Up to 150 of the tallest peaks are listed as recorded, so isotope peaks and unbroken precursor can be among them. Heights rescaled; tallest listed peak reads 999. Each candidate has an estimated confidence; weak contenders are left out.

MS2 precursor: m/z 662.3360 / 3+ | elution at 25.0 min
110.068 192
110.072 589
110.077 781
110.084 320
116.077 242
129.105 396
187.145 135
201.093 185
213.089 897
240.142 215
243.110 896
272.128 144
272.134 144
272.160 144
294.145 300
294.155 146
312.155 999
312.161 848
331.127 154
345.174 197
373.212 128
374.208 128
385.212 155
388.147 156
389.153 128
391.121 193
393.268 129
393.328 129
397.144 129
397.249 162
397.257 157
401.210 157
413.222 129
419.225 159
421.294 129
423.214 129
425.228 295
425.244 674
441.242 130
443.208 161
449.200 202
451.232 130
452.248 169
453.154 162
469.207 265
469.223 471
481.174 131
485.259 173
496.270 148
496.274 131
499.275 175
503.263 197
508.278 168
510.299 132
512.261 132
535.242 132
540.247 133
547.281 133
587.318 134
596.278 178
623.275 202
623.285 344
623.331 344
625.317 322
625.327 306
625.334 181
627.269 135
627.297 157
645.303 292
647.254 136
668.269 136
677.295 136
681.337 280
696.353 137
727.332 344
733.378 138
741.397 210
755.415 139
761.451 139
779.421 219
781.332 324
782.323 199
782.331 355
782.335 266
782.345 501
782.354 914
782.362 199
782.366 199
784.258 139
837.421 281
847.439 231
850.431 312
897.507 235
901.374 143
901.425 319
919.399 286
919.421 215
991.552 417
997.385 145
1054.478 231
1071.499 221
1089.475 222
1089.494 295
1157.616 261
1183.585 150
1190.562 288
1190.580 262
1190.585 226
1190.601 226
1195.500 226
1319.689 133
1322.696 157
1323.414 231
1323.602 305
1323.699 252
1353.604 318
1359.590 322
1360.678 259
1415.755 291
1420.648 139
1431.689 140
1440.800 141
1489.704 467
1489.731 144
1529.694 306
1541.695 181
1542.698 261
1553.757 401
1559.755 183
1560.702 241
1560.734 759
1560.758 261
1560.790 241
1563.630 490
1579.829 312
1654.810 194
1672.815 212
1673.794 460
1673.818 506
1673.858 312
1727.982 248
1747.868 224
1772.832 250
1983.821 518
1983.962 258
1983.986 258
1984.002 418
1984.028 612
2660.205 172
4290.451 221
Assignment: DPVLAEAVTGLHPNQEAHS - very strong, 99%
Modifications: none
Monoisotopic mass: 1983.9650 Da
Error: +10.6 ppm
Cleavages seen: 11 of 18
Protein's organism: Homo sapiens
Residues whose order the peaks leave open: D1-P2, G10-L11, P13-A17, H18-S19
Peak identities: b3 = 312.155, b2 = 213.089, y2 = 243.110, y15 = 1560.734, b4 = 425.244, immonium H = 110.072, y16 = 1673.818, y7 = 782.345, y14 = 1489.704, b6 = 625.317, b3-H2O = 294.145, y10 = 1089.494, y12^2 = 645.303, y11 = 1190.562, y8 = 919.399, y16^2 = 837.421, int. PNQE = 469.207, y15-H2O = 1542.698, y13 = 1360.678, y17 = 1772.832, y10-H2O = 1071.499, b16-NH3 = 1654.810, a4 = 397.249, int. LAEA = 385.212, int. AEA = 272.128, int. AVT = 272.160, y8-H2O = 901.374, b7 = 696.353, int. PNQEAH = 677.295, y6-NH3 = 668.269, int. PNQEA = 540.247, int. PVLAE = 510.299, b5 = 496.274

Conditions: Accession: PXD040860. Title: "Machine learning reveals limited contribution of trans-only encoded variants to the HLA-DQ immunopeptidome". Biological source: Homo sapiens. Sample conditions: run type: fraction series; strain: IHW09100; material: HLA-homozygous B lymphoblastoid cells; medium: RPMI with 15% fetal bovine serum and sodium pyruvate; extract: HLA-DQ-bound peptides (SPVL3 antibody affinity eluate); fraction: RP-HPLC fraction 20. Prep note: protease digestion skipped. Note that the instrument was TripleTOF 5600.